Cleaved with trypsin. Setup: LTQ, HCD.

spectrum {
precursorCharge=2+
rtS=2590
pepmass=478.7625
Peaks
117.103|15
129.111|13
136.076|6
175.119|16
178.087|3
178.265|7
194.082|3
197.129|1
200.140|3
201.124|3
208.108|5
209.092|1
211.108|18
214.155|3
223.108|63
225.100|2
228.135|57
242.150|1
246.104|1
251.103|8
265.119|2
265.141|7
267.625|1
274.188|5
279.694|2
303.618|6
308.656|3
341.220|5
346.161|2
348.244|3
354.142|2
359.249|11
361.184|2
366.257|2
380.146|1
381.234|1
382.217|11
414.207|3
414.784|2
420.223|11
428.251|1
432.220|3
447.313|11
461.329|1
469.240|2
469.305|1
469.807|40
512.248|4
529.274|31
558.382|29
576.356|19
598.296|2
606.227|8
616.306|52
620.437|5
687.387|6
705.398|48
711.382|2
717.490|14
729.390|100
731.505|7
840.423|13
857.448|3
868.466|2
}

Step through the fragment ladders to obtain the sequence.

A precursor at m/z 478.7625 with charge 2+ means a neutral mass of 955.510 Da.

The y ions, taken from the C-terminus, build up from water plus a proton (19.018):
y1 175.119: +156.101 = R
y? 361.184: +186.065 = a mass that would fit W, or A + D, or E + G
y? 432.220: +71.036 = A
y? 529.274: +97.054 = P
y? 616.306: +87.032 = S
y? 729.390: +113.084 = L/I
y? 857.448: +128.058 = Q
Gap between the last y ion and the whole peptide (MH+): 99.07 = V

The b ladder begins at 1.007 (a proton) and is read from the N-terminus:
b2 228.135: +227.128 = a mass that would fit A + R, or L/I + N, or Q + V
b3 341.220: +113.085 = L/I
b4 428.251: +87.031 = S

What the steps support is VQLSPA<186.065>R; they leave the rest open. L = Leu or Ile.

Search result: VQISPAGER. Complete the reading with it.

GE accounts for the 186.065 gap (calc. 186.064).
The whole peptide comes to 955.509 Da, against 955.510 measured.

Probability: 0.99
Peak identities:
ion	m/z
y1	175.119
a2	200.140
internal IS	201.124
b2-NH3	211.108
internal QI-CO	214.155
b2	228.135
internal QI	242.150
y5(2+)	265.141
y6(2+)	308.656
b3	341.220
y3	361.184
y4-H2O	414.207
y8-H2O(2+)	420.223
b4	428.251
y4	432.220
y5-NH3	512.248
y5	529.274
y6-H2O	598.296
y6	616.306
y7-H2O	711.382
y7	729.390
y8-NH3	840.423
y8	857.448